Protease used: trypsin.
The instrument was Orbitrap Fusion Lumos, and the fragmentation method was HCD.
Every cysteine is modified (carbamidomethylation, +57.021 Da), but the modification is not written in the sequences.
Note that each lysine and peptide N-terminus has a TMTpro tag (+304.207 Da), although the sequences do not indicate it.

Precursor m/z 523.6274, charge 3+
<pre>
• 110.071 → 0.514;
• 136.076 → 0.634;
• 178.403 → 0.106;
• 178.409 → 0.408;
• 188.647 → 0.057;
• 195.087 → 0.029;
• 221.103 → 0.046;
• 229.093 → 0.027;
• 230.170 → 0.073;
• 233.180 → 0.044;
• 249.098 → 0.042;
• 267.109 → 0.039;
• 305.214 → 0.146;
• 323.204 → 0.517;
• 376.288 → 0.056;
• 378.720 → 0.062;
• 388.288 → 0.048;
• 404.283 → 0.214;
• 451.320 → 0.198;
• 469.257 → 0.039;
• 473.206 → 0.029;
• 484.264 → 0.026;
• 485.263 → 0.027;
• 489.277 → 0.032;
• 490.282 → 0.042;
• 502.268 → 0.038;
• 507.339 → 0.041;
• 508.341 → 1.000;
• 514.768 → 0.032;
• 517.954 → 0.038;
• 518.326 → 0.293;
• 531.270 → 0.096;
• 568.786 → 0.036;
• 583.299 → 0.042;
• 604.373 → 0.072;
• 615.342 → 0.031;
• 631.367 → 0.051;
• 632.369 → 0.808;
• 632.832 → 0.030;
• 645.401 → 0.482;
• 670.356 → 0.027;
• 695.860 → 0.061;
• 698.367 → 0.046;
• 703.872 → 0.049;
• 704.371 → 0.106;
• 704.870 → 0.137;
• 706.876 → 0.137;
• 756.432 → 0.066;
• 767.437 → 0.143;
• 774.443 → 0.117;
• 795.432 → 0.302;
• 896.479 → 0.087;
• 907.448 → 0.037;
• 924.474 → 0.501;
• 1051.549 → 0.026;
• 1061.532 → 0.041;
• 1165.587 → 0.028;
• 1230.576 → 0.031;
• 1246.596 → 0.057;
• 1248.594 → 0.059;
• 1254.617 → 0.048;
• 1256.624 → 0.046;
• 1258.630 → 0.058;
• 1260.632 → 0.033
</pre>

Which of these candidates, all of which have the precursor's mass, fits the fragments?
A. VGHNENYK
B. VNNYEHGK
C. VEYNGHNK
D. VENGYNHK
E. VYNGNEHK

B, that is, VNNYEHGK. Count of matched b and y ions: 4 for A, 16 for B, 4 for C, 4 for D and 4 for E.

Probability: 0.99
Interpreted peaks: 451.320 y1; 508.341 y2; 645.401 y3; 323.204 y3++; 774.443 y4; 469.257 y5++; 1051.549 y6; 1165.587 y7; 583.299 y7++; 404.283 b1; 518.326 b2; 632.369 b3; 795.432 b4; 924.474 b5; 1061.532 b6; 531.270 b6++; 756.432 y4-H2O; 378.720 y4-H2O++; 615.342 b3-NH3; 907.448 b5-NH3; 376.288 a1; 604.373 a3; 767.437 a4; 896.479 a5; 517.954 precursor-NH3+++; 195.087 internal-HG; 229.093 internal-NN; 249.098 internal-EH-H2O; 267.109 internal-EH; 110.071 Imm-H; 136.076 Imm-Y; 305.214 whole tag